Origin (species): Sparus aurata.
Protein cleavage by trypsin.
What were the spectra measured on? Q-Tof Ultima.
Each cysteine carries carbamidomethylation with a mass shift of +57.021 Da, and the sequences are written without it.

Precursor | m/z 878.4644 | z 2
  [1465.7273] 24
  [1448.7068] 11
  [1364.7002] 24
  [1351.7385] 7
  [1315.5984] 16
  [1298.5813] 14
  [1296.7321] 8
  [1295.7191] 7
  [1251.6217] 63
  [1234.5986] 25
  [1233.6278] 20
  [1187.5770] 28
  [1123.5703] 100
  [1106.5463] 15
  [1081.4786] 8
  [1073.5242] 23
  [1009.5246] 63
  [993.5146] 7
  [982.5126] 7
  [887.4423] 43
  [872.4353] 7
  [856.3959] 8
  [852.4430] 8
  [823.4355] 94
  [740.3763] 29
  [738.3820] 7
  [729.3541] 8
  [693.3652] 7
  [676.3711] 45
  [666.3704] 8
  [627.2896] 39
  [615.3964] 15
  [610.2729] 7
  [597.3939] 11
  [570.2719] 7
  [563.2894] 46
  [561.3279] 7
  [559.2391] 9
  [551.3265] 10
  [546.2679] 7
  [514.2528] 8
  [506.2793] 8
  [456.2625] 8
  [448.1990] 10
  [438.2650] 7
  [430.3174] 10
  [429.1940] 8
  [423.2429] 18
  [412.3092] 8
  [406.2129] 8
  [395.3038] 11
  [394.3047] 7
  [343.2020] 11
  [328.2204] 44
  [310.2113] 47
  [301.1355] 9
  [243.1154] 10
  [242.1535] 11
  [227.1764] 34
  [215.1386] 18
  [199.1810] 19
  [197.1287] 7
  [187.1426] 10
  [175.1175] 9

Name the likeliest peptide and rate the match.
LLTLQNWFLGM[+15.9949]FTR
Estimated confidence: almost certain, 99%

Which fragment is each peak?
175.12: y1+
199.18: a2+
227.18: b2+
310.21: b3-H2O+
328.22: b3+
406.21: y3-NH3+
423.24: y3+
448.20: int. NWF
570.27: y4+
610.27: y5-NH3+
627.29: y5+
666.37: b6-NH3+
740.38: y6+
887.44: y7+
1009.52: y8-CH4SO+
1073.52: y8+
1123.57: y9-CH4SO+
1187.58: y9+
1251.62: y10-CH4SO+
1298.58: y10-NH3+